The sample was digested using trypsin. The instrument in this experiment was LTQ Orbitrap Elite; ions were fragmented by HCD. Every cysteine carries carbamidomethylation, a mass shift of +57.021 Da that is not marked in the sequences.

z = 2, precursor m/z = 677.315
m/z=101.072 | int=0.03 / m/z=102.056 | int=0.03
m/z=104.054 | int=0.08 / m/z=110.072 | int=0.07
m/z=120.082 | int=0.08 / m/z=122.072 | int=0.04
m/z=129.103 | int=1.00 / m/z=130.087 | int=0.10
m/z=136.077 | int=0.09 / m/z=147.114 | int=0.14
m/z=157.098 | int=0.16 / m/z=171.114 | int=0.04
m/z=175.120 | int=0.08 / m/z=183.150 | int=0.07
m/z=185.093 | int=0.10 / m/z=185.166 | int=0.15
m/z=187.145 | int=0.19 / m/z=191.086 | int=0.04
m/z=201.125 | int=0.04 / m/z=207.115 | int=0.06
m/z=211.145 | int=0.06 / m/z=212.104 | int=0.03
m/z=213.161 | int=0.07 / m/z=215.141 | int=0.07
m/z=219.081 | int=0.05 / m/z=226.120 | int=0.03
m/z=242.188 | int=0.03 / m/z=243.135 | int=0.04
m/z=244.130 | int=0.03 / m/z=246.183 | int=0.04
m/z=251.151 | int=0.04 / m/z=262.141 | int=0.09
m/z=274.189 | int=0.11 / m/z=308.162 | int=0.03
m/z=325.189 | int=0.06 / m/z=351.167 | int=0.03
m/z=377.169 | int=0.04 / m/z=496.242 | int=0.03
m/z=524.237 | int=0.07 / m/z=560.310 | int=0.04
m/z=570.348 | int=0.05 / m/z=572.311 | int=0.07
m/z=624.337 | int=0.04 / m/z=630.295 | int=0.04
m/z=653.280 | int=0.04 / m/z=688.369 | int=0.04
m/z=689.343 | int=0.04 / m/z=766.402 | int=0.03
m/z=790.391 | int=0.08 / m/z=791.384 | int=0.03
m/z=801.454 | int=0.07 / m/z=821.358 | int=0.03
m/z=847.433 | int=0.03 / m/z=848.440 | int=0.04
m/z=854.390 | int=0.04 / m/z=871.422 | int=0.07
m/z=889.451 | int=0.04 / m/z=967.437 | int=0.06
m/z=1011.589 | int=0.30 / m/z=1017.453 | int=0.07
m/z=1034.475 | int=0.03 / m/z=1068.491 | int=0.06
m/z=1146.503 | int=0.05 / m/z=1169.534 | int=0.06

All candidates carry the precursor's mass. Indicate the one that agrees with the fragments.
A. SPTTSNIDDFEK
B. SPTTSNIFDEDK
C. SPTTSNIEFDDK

Answer C: SPTTSNIEFDDK.

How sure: 0.99
Fragment ions: 102.056 is immonium E; 120.082 is immonium F; 129.103 is y1-H2O; 130.087 is y1-NH3; 147.114 is y1; 157.098 is a2; 185.093 is b2; 244.130 is y2-H2O; 262.141 is y2; 377.169 is y3; 524.237 is y4; 653.280 is y5; 967.437 is y8; 1068.491 is y9; 1169.534 is y10
Probable co-eluting peptide: TLKPIIQANEVK, 2+, precursor 677.41. Ions: 215.141 is b2; 246.183 is y2; 560.310 is y5; 688.369 is y6; 801.454 is y7; 1011.589 is y9